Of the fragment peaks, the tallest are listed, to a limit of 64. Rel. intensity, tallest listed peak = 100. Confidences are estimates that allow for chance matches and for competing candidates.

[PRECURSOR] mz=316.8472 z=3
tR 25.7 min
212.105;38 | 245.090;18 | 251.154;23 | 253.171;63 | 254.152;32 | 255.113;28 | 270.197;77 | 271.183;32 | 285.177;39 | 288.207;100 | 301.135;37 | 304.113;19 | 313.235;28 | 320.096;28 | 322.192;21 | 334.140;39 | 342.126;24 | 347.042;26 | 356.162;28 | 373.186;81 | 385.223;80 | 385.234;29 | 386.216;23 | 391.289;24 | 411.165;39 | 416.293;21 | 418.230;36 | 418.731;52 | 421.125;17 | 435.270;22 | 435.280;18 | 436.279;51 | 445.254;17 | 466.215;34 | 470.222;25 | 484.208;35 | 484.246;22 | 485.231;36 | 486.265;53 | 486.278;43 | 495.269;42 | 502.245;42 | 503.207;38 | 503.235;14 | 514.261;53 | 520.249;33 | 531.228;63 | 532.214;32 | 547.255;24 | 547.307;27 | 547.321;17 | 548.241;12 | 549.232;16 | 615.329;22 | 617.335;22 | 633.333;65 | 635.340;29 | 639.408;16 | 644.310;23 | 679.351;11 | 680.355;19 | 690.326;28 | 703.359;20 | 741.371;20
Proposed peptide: IRDEFLR [very likely]
Mods: none
Calculated monoisotopic mass: 947.5189 Da
Explained intensity: 23%
Source protein: Guanine nucleotide-binding protein G(s) subunit alpha isoforms short (GNAS, P63092)
Protein's organism: Homo sapiens
Precursor neutral mass: 947.520 Da
Cleavage: one end was not made by the enzyme
Annotation: 288.207 y2+, 435.270 y3+, 679.351 y5+, 418.230 y6++, 270.197 b2+, 385.223 b3+, 514.261 b4+, 271.183 y2-NH3+, 253.171 b2-NH3+, 644.310 b5-NH3+

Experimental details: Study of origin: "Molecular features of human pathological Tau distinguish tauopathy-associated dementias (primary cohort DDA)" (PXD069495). Biological source: Homo sapiens. Sample conditions: material: cerebral cortex; clinical group: chronic traumatic encephalopathy; extract: sarkosyl-insoluble fraction. Proteolysis: trypsin. Instrument | timsTOF Pro.